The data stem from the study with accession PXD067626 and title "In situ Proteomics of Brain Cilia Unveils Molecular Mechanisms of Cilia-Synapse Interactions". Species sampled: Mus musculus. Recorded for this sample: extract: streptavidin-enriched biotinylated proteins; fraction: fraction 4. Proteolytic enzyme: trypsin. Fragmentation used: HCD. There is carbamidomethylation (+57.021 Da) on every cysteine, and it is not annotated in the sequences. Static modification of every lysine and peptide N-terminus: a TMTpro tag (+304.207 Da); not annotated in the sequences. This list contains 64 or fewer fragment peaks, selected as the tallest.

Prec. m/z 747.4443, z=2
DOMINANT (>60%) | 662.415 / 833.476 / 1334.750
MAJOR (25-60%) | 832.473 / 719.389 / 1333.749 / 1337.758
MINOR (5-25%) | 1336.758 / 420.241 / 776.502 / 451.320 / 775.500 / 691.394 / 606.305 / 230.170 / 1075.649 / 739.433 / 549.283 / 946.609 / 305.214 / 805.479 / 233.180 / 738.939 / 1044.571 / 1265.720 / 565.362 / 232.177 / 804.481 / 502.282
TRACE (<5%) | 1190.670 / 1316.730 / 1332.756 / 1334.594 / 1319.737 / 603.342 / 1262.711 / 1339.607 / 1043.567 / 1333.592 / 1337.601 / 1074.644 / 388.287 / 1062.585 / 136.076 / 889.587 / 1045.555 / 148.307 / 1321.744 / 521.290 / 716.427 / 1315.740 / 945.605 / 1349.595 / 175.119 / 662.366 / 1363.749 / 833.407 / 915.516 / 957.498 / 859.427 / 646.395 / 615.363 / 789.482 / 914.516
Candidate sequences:
1. DEGLLPNK (0.99)
Modifications: only the fixed ones
Molecular formula: C54[13C]14H114N12[15N]4O20
Precursor error: -0.4 ppm
Intensity explained: 43%
Cleavages seen: 7 of 7
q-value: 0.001
Protein: Leucine carboxyl methyltransferase 1 (Lcmt1, A2RTH5)
Residues: 108-115
Taxon: Mus musculus
Stretches of unproven order: none
Fragment matches: 451.320 = y1, 565.362 = y2, 662.415 = y3, 775.500 = y4, 945.605 = y6, 1074.644 = y7, 420.241 = b1, 549.283 = b2, 606.305 = b3, 719.389 = b4, 832.473 = b5, 1043.567 = b7, 521.290 = a2, 691.394 = a4, 804.481 = a5, 305.214 = tag ion